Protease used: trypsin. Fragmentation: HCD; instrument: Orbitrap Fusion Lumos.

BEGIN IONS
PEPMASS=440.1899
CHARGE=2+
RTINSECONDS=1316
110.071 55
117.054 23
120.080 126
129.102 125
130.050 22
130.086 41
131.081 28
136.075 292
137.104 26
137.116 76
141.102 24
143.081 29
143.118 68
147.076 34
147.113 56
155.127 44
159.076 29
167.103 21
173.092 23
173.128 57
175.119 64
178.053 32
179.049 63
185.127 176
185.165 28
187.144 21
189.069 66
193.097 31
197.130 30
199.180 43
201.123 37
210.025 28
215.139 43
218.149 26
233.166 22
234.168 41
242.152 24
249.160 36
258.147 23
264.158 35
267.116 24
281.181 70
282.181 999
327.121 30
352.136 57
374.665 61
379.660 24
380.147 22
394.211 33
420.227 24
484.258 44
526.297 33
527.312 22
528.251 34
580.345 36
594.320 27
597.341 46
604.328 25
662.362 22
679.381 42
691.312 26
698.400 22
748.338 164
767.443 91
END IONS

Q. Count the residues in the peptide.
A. Number of residues: 7.

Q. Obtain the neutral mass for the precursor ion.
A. Subtract 1.00728 from the m/z and multiply the result by 2: 878.365 Da.

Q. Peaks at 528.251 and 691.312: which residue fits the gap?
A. Delta = 163.061; match: tyrosine (Y) (residue mass 163.063).

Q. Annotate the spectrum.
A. 185.13: y1; 282.18: y2; 528.25: y4; 691.31: y5; 748.34: y6; 374.67: y6^2; 189.07: b2; 352.14: b3; 136.08: imm Y

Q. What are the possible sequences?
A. MGYMDPR[Label:13C(6)15N(4)]
Confidence: 0.95

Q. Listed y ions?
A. y1, y2, y4, y5 and y6.